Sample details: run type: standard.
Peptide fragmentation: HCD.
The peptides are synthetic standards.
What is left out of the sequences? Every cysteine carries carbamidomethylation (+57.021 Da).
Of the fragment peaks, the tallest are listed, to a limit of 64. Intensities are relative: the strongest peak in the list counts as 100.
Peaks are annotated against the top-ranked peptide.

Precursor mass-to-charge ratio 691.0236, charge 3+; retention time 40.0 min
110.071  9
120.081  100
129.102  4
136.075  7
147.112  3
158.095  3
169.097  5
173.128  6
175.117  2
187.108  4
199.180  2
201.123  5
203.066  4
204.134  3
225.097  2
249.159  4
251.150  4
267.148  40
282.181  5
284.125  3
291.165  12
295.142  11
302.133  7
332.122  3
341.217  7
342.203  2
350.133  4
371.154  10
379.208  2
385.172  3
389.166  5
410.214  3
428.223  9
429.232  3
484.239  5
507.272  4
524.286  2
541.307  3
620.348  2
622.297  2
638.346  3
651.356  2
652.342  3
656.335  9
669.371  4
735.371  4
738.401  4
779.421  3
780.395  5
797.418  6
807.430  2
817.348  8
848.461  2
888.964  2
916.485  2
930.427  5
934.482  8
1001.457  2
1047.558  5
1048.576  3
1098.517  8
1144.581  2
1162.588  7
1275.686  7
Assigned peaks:
110.071  imm. H
120.081  imm. F
129.102  y1-H2O
147.112  y1
173.128  SI-CO internal
187.108  y2-NH3
201.123  SI internal
203.066  SD internal
204.134  y2
225.097  HS internal
251.150  LH internal
267.148  a2
284.125  SDV-H2O internal
291.165  y3
295.142  b2
302.133  SDV internal
332.122  FSD-H2O internal
342.203  ILD internal
350.133  FSD internal
379.208  LHQ internal
389.166  SDVS internal
410.214  y4-H2O
428.223  y4
429.232  SILD internal
524.286  y9 2+
541.307  y5
638.346  y11 2+
651.356  y6-H2O
652.342  y6-NH3
669.371  y6
738.401  y13 2+
779.421  y7-H2O
780.395  y7-NH3
797.418  y7
888.964  y16 2+
916.485  y8-H2O
934.482  y8
1047.558  y9
1144.581  y10-H2O
1162.588  y10
1275.686  y11
Possible peptides: {"FFSDVSILDLHQQLHSGK": "secure, 99%"}
Residues the ladder does not order: S3-V5, S6-I7